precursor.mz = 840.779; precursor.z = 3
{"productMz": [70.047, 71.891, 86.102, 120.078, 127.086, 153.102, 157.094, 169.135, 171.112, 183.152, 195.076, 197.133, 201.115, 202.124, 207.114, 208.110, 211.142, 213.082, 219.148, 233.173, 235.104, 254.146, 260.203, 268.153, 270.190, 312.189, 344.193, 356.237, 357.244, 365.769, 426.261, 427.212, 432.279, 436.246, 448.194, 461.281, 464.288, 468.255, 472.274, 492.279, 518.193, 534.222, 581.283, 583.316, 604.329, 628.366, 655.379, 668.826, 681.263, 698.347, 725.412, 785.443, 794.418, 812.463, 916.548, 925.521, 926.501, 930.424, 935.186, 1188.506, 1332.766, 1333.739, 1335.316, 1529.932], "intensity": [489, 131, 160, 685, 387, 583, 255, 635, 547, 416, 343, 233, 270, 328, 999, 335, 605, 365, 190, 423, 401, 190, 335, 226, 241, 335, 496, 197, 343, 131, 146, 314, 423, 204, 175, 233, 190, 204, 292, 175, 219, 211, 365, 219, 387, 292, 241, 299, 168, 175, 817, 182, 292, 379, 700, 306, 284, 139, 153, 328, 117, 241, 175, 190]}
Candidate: SFEETSPITPVFFILSPGVDPLK
Confidence: 90%
Close rivals: nothing close
Calculated mass: 2519.3199 Da | From protein: Dynein beta chain, ciliary (LOC411894, A0A7M7IJG5) | Position in protein: 3940-3962 | Residues the ladder does not order: S1-F2, E3-S6, P7-V11, F12-I14, G18-V19, L22-K23
Fragment ions:
y2 260.203
y3 357.244
y4 472.274
y6 628.366
y7 725.412
y8 812.463
y9 925.521
y12 1332.766
b2 235.104
b6 681.263
y8-H2O 794.418
a2 207.114
internal PGV 254.146
internal PIT 312.189
internal PVF 344.193
internal PITPVF 655.379
imm(F) 120.078

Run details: This sample is of Apis mellifera origin. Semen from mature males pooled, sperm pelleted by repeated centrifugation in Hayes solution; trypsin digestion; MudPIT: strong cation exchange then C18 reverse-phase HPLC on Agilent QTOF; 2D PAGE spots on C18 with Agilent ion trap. Sample conditions: material: sperm; time: adult male, 2-3 weeks after emergence; method: MudPIT, strong cation exchange then C18, Agilent QTOF. Proteins were subjected to digestion with trypsin.